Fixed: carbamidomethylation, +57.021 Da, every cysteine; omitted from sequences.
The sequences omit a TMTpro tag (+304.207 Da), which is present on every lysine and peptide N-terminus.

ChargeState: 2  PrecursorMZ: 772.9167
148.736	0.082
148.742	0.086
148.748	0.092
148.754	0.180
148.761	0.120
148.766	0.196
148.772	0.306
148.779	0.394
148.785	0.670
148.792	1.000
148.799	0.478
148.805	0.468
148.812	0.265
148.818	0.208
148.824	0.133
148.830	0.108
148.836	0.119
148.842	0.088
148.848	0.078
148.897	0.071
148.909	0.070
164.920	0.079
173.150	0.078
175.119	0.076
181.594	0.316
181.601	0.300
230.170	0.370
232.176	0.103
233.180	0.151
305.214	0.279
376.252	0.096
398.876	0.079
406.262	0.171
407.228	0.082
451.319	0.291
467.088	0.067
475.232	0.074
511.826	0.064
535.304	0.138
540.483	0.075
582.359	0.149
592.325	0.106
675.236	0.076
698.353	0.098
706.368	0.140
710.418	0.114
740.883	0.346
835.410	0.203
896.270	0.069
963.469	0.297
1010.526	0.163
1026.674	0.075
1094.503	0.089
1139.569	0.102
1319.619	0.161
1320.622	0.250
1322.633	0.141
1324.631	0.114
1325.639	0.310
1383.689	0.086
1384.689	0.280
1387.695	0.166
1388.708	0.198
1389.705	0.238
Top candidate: TEGNEQMK
Confidence in the match: 0.99
PTMs: only the fixed ones | Molecular formula: C52[13C]14H111N13[15N]4O22S | Error: +1.8 ppm | Explained intensity: 19% | From protein: Small glutamine-rich tetratricopeptide repeat-containing protein alpha (Sgta, Q8BJU0) | Residues: 97-104 | Species: Mus musculus
Peak assignments:
  451.319 y1+
  582.359 y2+
  710.418 y3+
  1010.526 y6+
  1139.569 y7+
  406.262 b1+
  535.304 b2+
  592.325 b3+
  706.368 b4+
  835.410 b5+
  963.469 b6+
  1094.503 b7+
  305.214 whole tag

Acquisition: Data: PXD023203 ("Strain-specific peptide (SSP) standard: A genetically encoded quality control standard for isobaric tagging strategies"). Origin (species): Mus musculus. Experimental condition: material: liver; mixed channels: liver from 8 mouse strains (129S1/SvImJ, A/J, C57BL/6J, CAST/EiJ, NOD/ShiLtJ, NZO/HlLtJ, PWK/PhJ, WSB/EiJ). The protease used was trypsin. Instrument: Orbitrap Eclipse (fragmentation by HCD).